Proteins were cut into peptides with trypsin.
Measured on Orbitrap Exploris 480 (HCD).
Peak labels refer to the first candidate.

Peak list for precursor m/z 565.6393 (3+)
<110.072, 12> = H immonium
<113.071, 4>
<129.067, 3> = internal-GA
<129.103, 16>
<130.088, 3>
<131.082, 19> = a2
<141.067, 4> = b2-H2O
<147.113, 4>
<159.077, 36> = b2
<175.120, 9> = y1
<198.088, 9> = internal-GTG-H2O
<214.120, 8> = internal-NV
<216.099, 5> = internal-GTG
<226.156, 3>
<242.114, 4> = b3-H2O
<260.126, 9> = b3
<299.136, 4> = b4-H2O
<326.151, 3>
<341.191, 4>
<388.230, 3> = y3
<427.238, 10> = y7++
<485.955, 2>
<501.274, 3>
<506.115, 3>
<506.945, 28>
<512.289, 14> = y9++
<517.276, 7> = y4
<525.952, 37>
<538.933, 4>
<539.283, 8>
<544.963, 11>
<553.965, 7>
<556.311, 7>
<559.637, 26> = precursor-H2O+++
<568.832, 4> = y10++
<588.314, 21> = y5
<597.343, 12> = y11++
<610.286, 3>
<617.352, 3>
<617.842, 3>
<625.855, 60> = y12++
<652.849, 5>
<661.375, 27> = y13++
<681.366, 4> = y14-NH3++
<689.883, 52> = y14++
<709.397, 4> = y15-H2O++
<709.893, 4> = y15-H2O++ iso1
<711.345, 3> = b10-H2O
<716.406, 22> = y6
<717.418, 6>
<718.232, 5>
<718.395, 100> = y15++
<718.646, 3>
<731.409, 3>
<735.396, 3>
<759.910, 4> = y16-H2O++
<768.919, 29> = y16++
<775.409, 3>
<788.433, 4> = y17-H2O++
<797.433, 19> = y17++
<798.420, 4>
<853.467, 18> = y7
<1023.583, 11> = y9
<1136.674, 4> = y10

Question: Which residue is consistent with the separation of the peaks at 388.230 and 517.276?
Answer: Observed difference: 129.046. Matching residue: glutamate (E). Residue mass: 129.043.

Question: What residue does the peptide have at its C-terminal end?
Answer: Arginine, i.e. R.

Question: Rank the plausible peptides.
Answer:
1. TGTGGAGGLGLHKAENVR - 99%

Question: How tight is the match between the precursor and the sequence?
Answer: The m/z calculates to 565.6359, so the error is +5.9 ppm.

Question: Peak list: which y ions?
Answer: y1, y3, y4, y5, y6, y7, y9, y10, y11, y12, y13, y14, y15, y16 and y17.

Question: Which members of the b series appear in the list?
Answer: b2 and b3.

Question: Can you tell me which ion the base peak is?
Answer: The ion y15++ gives the peak at m/z 718.395; it corresponds to the last 15 residues (GGAGGLGLHKAENVR), charge 2+.